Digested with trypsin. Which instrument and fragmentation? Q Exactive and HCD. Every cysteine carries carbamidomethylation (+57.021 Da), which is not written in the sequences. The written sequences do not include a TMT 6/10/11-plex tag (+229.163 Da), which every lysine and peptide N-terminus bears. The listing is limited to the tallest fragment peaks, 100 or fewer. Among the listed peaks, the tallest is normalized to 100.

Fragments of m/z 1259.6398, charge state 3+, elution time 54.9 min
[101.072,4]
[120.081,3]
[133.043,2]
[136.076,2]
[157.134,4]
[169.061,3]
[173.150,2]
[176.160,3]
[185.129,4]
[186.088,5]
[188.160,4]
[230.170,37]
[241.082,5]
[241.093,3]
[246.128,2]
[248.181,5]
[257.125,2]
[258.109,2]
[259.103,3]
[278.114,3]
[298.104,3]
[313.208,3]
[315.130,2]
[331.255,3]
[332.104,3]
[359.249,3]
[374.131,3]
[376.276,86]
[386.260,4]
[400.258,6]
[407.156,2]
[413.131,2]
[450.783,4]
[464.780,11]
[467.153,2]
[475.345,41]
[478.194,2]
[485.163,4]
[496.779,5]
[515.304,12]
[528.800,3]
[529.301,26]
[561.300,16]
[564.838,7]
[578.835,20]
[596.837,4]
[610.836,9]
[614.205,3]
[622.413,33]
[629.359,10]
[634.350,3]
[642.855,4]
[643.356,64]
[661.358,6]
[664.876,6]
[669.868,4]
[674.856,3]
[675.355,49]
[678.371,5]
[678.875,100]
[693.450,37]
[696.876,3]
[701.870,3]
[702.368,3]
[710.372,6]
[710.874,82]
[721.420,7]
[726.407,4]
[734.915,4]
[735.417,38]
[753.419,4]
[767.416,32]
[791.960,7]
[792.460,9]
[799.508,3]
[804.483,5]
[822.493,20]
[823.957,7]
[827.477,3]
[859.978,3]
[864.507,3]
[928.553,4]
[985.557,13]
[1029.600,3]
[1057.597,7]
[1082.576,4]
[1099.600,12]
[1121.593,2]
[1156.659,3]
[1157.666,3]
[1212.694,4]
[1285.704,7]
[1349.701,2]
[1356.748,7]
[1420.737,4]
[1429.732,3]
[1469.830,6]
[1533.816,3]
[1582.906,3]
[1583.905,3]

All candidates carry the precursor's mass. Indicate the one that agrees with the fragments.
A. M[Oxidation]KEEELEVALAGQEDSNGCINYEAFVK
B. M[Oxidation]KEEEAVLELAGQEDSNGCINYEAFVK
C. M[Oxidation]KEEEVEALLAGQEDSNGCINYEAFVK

(C)
Matches among the b and y ions: 15 for A, 15 for B and 20 for C.

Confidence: 99%
Explained peaks:
Imm-Q: 101.072
Imm-F: 120.081
Imm-C(cam): 133.043
Imm-Y: 136.076
internal AL-CO: 157.134
internal AL: 185.129
internal GQ: 186.088
cleaved tag: 230.170
internal SNG-H2O: 241.093
internal AGQ: 257.125
internal QE: 258.109
internal SNG: 259.103
internal NY: 278.114
internal GQE: 315.130
internal NGC: 332.104
y1-NH3: 359.249
internal DSNG: 374.131
y1: 376.276
internal NYE: 407.156
y2: 475.345
internal NYEA: 478.194
b4++: 496.779
b5++: 561.300
b6++: 610.836
y3: 622.413
b7++: 675.355
y4: 693.450
b8-H2O++: 701.870
b8-H2O++ isotope: 702.368
b8++: 710.874
b9++: 767.416
b3-CH4SO: 799.508
y5-H2O: 804.483
y5: 822.493
b10++: 823.957
b4-CH4SO: 928.553
y6: 985.557
b5-CH4SO: 1057.597
y7-NH3: 1082.576
y7: 1099.600
b5: 1121.593
b6-CH4SO: 1156.659
b6-CH4SO isotope: 1157.666
y8: 1212.694
b7-CH4SO: 1285.704
b7: 1349.701
b8-CH4SO: 1356.748
b8: 1420.737
y10: 1429.732
b9-CH4SO: 1469.830
b9: 1533.816
b10-CH4SO: 1582.906
b10-CH4SO isotope: 1583.905